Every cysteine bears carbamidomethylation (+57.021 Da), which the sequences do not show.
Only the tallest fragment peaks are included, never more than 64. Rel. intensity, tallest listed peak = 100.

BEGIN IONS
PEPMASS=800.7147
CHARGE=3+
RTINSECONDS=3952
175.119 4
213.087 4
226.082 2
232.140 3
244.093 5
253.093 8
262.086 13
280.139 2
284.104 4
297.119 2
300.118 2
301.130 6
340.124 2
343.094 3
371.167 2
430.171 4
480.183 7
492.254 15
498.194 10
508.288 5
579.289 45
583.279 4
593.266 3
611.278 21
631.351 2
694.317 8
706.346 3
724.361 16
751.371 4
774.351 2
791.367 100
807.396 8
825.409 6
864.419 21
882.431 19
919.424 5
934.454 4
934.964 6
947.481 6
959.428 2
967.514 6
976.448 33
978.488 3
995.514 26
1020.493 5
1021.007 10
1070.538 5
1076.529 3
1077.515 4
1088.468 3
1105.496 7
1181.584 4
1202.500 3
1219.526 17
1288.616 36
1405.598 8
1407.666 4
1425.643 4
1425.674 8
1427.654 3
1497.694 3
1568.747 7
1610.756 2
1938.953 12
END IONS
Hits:
1. DHSSAILTGIWNEGQPDSPYGR, very high
Molecular formula: C104H154N30O36; Bonds covered: 18 of 21; Species: Sordaria macrospora
Marked peaks:
175.119	y1
213.087	internal PD
226.082	internal NE-18
232.140	y2
244.093	internal NE
253.093	b2
300.118	internal PDS
301.130	internal WN
340.124	b3
430.171	internal WNE
480.183	b5-18
492.254	y4
498.194	b5
579.289	y5
583.279	a6
593.266	b6-18
611.278	b6
694.317	y6
706.346	b7-18
724.361	b7
791.367	y7
807.396	b8-18
825.409	b8
864.419	b9-18
882.431	b9
919.424	y8
959.428	y9-17
967.514	a10
976.448	y9
978.488	y18-18^2
995.514	b10
1088.468	y10-17
1105.496	y10
1181.584	b11
1202.500	y11-17
1219.526	y11
1405.598	y12
Another precursor seems to contribute: GGM[+15.9949]VTAWLAAHPDEPVQDFVSR, charge 3, m/z 800.39; its peaks: b3 262.086, y4 508.288, y6 751.371, y9 1076.529, y11 1288.616, y12 1425.674

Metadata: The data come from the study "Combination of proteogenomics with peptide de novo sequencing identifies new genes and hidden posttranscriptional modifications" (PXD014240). Sample from Sordaria macrospora. Sample details: strain: R19027 (wild type); genotype: wild type; genome: PRJNA391581; material: mycelium; time: 7 days; medium: BMM liquid medium; method: trypsin digestion, pH 8. Cleaved with trypsin.